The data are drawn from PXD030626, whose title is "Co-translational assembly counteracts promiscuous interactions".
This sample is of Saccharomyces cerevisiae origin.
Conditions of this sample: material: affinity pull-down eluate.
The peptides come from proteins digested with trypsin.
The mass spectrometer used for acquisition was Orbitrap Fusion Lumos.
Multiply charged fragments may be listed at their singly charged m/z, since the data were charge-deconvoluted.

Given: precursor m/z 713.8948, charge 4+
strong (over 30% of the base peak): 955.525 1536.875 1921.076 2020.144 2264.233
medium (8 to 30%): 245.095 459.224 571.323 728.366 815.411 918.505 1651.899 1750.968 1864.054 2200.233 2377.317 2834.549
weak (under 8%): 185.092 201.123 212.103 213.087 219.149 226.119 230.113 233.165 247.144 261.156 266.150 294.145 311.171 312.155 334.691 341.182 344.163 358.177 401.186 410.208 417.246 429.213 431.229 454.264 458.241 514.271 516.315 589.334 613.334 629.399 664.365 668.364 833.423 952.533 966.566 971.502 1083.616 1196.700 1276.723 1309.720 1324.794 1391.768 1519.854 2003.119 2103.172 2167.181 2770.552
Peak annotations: 261.156 [y2] | 417.246 [y4] | 516.315 [y5] | 629.399 [y6] | 955.525 [y9] | 1083.616 [y10] | 1196.700 [y11] | 1324.794 [y12] | 1536.875 [y14] | 1651.899 [y15] | 1750.968 [y16] | 1864.054 [y17] | 1921.076 [y18] | 2020.144 [y19] | 2167.181 [y20] | 2264.233 [y21] | 2377.317 [y22] | 230.113 [b2] | 589.334 [b5] | 833.423 [b7] | 1519.854 [y14-NH3] | 952.533 [y18-NH3++] | 2003.119 [y19-NH3] | 2103.172 [y20-CH4SO] | 2200.233 [y21-CH4SO] | 212.103 [b2-H2O] | 213.087 [b2-NH3] | 311.171 [b3-H2O] | 312.155 [b3-NH3] | 458.241 [b4-H2O] | 459.224 [b4-NH3] | 571.323 [b5-H2O] | 815.411 [b7-H2O] | 971.502 [b9-H2O] | 201.123 [internal TV] | 219.149 [internal VF-CO] | 245.095 [internal PM(+15.99)] | 247.144 [internal VF] | 341.182 [internal PDK] | 344.163 [internal PM(+15.99)V] | 358.177 [internal LPM(+15.99)] | 401.186 [internal PM(+15.99)VG] | 454.264 [internal PDKL] | 514.271 [internal PM(+15.99)VGL] | 613.334 [internal PM(+15.99)VGLV]
Putative IDs:
1. QTVFLPM(+15.99)VGLVDPDKLKPNDLVGVNK, confident
Elemental formula: C129H214N32O38S
Calculated monoisotopic mass: 2851.5518 Da
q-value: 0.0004
Precursor neutral mass: 2851.550 Da
Residues whose order the peaks leave open: Q1-T2, V3-F4, P13-D14, P18-D20, G23-V24, N25-K26